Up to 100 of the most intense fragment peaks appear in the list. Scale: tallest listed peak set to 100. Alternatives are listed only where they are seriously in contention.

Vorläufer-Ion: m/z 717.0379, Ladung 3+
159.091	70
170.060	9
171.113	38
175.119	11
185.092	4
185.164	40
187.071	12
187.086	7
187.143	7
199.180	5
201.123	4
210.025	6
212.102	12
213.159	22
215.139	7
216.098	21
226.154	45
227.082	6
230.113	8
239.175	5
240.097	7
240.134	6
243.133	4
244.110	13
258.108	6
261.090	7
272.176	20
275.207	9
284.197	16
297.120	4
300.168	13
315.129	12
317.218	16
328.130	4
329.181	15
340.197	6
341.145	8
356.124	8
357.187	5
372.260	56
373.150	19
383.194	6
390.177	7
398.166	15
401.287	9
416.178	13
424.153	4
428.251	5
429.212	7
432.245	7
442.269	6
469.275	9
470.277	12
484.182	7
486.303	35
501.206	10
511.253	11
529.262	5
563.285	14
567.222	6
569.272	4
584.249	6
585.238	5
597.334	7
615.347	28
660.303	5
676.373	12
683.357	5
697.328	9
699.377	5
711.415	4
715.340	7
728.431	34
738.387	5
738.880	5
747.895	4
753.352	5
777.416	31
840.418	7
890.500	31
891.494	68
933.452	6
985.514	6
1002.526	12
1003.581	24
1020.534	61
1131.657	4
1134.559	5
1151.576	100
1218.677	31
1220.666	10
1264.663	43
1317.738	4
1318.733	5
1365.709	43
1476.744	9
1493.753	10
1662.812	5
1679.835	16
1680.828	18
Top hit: GIIWGEQTLMEYLENPKK
Match probability: 0.99
Also possible: -
Elemental formula: C98H153N23O29S; Monoisotopic mass: 2148.0925 Da; Matched intensity: 65%; Bond coverage: 14 of 17; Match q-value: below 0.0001; Protein match: Uncharacterized protein (JEQ12_009481, A0A6P7DPN1); Position in protein: 57-74; Observed mass: 2148.092 Da; Order not shown by the fragments: G1-I2, G5-E6
Peak annotations: {"1151.576": "y9+", "159.091": "W immonium", "891.494": "y7+", "1020.534": "y8+", "372.260": "y3+", "226.154": "internal PK", "1365.709": "y11+", "1264.663": "y10+", "171.113": "b2+", "486.303": "y4+", "728.431": "y6+", "615.347": "y5+", "272.176": "internal IW-CO", "373.150": "internal WGE", "1680.828": "y14+ isotope", "1679.835": "y14+", "284.197": "b3+", "416.178": "internal GEQT", "244.110": "internal WG", "300.168": "internal IW", "470.277": "b4+", "187.071": "internal GE", "315.129": "internal GEQ", "212.102": "internal NP", "1002.526": "y8-H2O+", "501.206": "internal WGEQ", "1493.753": "y12+", "469.275": "y4-NH3+", "1476.744": "y12-NH3+", "275.207": "y2+", "230.113": "internal QT", "341.145": "internal ENP", "215.139": "internal TL", "187.143": "internal TL-CO", "261.090": "internal ME", "240.097": "internal EQ-H2O", "597.334": "y5-H2O+", "840.418": "y14++", "258.108": "internal EQ", "933.452": "y15++", "340.197": "internal NPK", "738.880": "y12-NH3++", "683.357": "y11++", "738.387": "y12-H2O++", "1134.559": "y9-NH3+", "1662.812": "y14-NH3+", "424.153": "internal MEY", "243.133": "internal LE", "297.120": "internal GEQ-H2O"}

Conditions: Sample origin: Ovis aries. Label-free shotgun proteomics of sperm from tropically adapted hair rams classified as high or low semen freezability based on the loss of post-thaw motility. Each ram contributed two pooled sperm samples, from odd- and even-numbered collection days, each run in technical duplicate. The aim was to find proteins linked to sperm cryotolerance. Recorded for this sample: strain: hair sheep. Enzyme: trypsin. Mass spectrometer used: Q Exactive Plus.